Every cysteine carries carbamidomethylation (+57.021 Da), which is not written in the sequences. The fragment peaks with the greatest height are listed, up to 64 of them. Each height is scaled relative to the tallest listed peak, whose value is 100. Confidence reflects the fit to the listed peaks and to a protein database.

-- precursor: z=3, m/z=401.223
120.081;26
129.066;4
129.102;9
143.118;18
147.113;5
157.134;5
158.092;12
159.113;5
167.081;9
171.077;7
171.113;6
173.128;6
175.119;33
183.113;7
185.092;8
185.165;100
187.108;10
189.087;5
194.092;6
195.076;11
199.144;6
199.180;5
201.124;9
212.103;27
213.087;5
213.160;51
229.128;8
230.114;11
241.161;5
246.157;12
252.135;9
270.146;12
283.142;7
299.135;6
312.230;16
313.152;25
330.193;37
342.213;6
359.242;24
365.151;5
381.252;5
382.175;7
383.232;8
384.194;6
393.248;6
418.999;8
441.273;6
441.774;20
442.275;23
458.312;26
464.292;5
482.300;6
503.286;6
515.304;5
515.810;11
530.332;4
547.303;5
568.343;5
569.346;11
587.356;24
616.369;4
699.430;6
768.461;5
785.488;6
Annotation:
175.119  y1
458.312  y4
359.242  y3
587.356  y5
158.092  y1-NH3
246.157  y2
569.346  y5-H2O
229.128  y2-NH3
283.142  b3-H2O
441.273  int. VEVL
342.213  y3-NH3
Proposed sequence: NSVSGAVEVLAR [very likely, 90%]
Theoretical neutral mass: 1200.6463 Da; Bond coverage: 5 of 11; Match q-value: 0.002; Protein match: 2,3,4,5-tetrahydropyridine-2,6-dicarboxylate N-succinyltransferase (dapD, P9WP21); Protein positions: 292-303; Organism: Mycobacterium tuberculosis; Order not fixed by the main ion series: N1-V7

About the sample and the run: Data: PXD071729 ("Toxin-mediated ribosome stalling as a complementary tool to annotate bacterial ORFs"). Species of origin: Mycobacterium tuberculosis H37Rv. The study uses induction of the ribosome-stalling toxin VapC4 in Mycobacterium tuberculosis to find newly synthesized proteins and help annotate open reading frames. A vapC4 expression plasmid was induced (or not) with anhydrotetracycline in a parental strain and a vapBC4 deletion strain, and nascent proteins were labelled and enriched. Protease: trypsin. Spectra were acquired on Orbitrap Eclipse.